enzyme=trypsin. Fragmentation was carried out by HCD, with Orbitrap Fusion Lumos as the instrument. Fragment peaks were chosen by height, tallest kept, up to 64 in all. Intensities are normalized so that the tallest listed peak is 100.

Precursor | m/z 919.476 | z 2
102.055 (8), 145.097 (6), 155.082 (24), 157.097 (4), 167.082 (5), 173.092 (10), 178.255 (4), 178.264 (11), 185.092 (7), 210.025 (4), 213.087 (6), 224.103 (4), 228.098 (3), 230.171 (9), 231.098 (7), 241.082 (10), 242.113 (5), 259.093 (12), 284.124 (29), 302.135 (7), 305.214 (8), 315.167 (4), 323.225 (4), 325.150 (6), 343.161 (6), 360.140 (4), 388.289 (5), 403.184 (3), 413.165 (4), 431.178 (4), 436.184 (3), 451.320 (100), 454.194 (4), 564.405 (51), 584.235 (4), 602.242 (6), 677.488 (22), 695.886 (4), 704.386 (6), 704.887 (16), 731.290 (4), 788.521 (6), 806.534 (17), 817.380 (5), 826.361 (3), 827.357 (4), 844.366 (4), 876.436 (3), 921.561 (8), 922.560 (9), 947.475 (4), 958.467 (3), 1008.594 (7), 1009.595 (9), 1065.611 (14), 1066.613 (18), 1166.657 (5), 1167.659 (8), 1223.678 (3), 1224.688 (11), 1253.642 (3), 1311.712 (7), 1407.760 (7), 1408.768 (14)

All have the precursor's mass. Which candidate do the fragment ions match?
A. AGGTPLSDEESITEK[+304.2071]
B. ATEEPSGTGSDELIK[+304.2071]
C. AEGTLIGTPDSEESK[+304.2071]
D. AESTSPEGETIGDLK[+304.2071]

The answer is ATEEPSGTGSDELIK[+304.2071], option B. Counting the matched b and y ions gives 1 for A, 14 for B, 2 for C and 2 for D.

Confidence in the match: very high, 99%
Annotated peaks: 451.320 is y1; 564.405 is y2; 284.124 is b3-H2O; 155.082 is b2-H2O; 677.488 is y3; 1066.613 is y7 isotope; 806.534 is y4; 1065.611 is y7; 259.093 is internal-EE; 173.092 is b2; 241.082 is internal-EE-H2O; 922.560 is y5 isotope; 1009.595 is y6 isotope; 921.561 is y5; 305.214 is whole tag; 102.055 is Imm-E; 185.092 is internal-PS; 1008.594 is y6; 302.135 is b3; 1407.760 is y11; 231.098 is internal-TE; 788.521 is y4-H2O; 704.386 is y11++; 343.161 is internal-PSGT; 145.097 is a2; 213.087 is internal-TE-H2O; 167.082 is internal-PS-H2O; 1166.657 is y8; 242.113 is internal-PSG; 413.165 is b4-H2O; 224.103 is internal-PSG-H2O; 431.178 is b4; 157.097 is internal-PS-CO; 360.140 is internal-TEE; 1223.678 is y9; 403.184 is a4